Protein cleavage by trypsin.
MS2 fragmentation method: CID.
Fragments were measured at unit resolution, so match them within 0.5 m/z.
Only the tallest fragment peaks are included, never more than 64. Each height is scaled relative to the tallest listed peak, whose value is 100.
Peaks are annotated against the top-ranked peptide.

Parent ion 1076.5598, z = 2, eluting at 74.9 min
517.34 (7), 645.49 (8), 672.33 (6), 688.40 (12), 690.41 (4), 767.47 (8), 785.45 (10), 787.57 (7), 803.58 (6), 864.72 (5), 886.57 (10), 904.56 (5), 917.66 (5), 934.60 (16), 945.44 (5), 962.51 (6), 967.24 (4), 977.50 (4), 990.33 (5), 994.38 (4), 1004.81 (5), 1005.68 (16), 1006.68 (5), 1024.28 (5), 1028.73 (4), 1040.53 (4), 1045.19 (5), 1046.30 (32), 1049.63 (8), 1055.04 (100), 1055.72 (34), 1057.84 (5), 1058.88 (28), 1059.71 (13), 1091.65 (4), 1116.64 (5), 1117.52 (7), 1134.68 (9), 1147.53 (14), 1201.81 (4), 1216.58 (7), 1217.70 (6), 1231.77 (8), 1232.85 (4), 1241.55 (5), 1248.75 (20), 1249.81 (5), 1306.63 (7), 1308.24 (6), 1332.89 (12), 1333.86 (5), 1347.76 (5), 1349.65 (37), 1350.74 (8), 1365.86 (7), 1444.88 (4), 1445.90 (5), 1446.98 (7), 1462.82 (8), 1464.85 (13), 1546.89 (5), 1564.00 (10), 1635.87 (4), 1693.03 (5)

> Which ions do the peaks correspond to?
517.34	y5
688.40	y6
787.57	y7
934.60	y8
1005.68	y9
1134.68	y10
1248.75	y11
1349.65	y12
1462.82	y13
1564.00	y14
1693.03	y15
1004.81	y18²⁺
690.41	b7
803.58	b8
904.56	b9
1147.53	b11
1365.86	b13
1464.85	b14
1635.87	b15
917.66	y8-NH3
1116.64	y10-H2O
1231.77	y11-NH3
1444.88	y13-H2O
1445.90	y13-NH3
1546.89	y14-NH3
672.33	b7-H2O
785.45	b8-H2O
886.57	b9-H2O
1347.76	b13-H2O
1006.68	y9 13C
1232.85	y11-NH3 13C
1249.81	y11 13C
1350.74	y12 13C

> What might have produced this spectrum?
SGTTLETLTNEAFVK[Carbamyl]DALAK
Confidence: very likely, 90%

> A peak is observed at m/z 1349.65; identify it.
The ion y12 accounts for m/z 1349.65: the last 12 residues (TNEAFVKDALAK), charge 1+.

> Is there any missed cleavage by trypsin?
There are none.

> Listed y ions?
y5, y6, y7, y8, y9, y10, y11, y12, y13, y14, y15 and y18.